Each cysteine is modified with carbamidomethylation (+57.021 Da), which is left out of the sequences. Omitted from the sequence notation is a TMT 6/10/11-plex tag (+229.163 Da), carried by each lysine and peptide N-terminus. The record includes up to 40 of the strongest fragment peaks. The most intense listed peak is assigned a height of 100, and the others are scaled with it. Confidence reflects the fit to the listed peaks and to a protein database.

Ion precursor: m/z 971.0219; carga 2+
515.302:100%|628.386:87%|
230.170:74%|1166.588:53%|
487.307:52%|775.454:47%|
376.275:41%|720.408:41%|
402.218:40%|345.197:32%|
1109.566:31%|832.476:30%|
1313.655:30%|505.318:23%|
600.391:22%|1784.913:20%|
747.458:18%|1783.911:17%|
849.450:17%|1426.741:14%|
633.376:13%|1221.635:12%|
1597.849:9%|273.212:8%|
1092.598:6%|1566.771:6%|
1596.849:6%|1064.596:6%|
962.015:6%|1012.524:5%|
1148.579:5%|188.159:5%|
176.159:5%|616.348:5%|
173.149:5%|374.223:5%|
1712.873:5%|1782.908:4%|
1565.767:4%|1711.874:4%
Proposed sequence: DGLLFGPYESQEK (confident)
Mods: only the fixed ones
Elemental formula: C83[13C]8H139N17[15N]2O27
Explained intensity: 92%
Bond coverage: 11 of 12
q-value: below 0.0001
Protein's organism: Mus musculus
Stretches of unproven order: P7-Y8
Peak annotations: 515.302 b3 | 628.386 b4 | 230.170 intact tag | 1166.588 y8 | 487.307 a3 | 775.454 b5 | 376.275 y1 | 720.408 y4 | 402.218 b2 | 345.197 b1 | 1109.566 y7 | 832.476 b6 | 1313.655 y9 | 505.318 y2 | 600.391 a4 | 747.458 a5 | 849.450 y5 | 1426.741 y10 | 633.376 y3 | 1221.635 b9 | 1597.849 y12 13C | 1092.598 b8 | 1566.771 b12 13C | 1596.849 y12 | 1064.596 a8 | 962.015 precursor-H2O++ | 1148.579 y8-H2O | 616.348 y3-NH3 | 374.223 a2 | 1565.767 b12

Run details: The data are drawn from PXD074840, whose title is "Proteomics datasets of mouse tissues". The sample material stems from Mus musculus. Experimental condition: strain: C57BL/6N; sex: male and female mixed in TMT set. Cleavage enzyme: trypsin. Measured on Orbitrap Exploris 240 (HCD).